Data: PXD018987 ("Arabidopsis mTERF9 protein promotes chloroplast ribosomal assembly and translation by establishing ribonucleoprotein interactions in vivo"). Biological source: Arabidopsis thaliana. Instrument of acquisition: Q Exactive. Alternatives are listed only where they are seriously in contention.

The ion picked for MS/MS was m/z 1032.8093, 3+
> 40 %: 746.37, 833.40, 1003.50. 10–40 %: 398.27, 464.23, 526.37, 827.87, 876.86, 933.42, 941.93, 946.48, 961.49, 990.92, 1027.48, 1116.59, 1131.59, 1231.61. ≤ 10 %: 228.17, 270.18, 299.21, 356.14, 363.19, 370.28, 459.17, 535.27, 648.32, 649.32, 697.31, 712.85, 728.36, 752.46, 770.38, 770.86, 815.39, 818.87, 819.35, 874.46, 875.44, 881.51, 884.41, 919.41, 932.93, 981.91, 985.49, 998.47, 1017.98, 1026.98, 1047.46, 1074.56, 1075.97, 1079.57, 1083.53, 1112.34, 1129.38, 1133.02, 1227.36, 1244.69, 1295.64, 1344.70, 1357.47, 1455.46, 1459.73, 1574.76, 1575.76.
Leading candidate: KGIVKPEES(ph)ETDEDDLDLGISPNATSEK 55% / KGIVKPEESET(ph)DEDDLDLGISPNATSEK 40%
Too few site-determining ions to place the modification firmly.
Source protein: Transcription termination factor MTERF9, chloroplastic (MTERF9, Q9FM80); Taxon: Arabidopsis thaliana; Neutral mass: 3095.406 Da
Annotation for the first candidate:
| m/z | ion |
|---|---|
| 228.17 | int(VK) |
| 270.18 | int(GIV) |
| 299.21 | b3 |
| 356.14 | int(PEE) |
| 363.19 | y3 |
| 370.28 | a4 |
| 398.27 | b4 |
| 459.17 | int(DDLD) |
| 464.23 | y4 |
| 526.37 | b5 |
| 535.27 | y5 |
| 648.32 | b12-98^2 |
| 649.32 | y6 |
| 697.31 | b12^2 |
| 712.85 | b13-98^2 |
| 728.36 | y7-18 |
| 746.37 | y7 |
| 752.46 | b7 |
| 815.39 | y8-18 |
| 819.35 | b14^2 |
| 827.87 | b15-98^2 |
| 833.40 | y8 |
| 876.86 | b15^2 |
| 881.51 | b8 |
| 884.41 | b16-98^2 |
| 933.42 | y25^3 |
| 941.93 | b17-98^2 |
| 946.48 | y9 |
| 981.91 | b17-18^2 |
| 985.49 | y10-18 |
| 990.92 | b17^2 |
| 998.47 | b18-98^2 |
| 1003.50 | y10 |
| 1026.98 | b19-98^2 |
| 1027.48 | b19-98^2 13C |
| 1047.46 | b18^2 |
| 1075.97 | b19^2 |
| 1079.57 | b10-98 |
| 1083.53 | b20-98^2 |
| 1116.59 | y11 |
| 1231.61 | y12 |
| 1295.64 | b12-98 |
| 1344.70 | y13 |
| 1459.73 | y14 |
| 1574.76 | y15 |
| 1575.76 | y15 13C |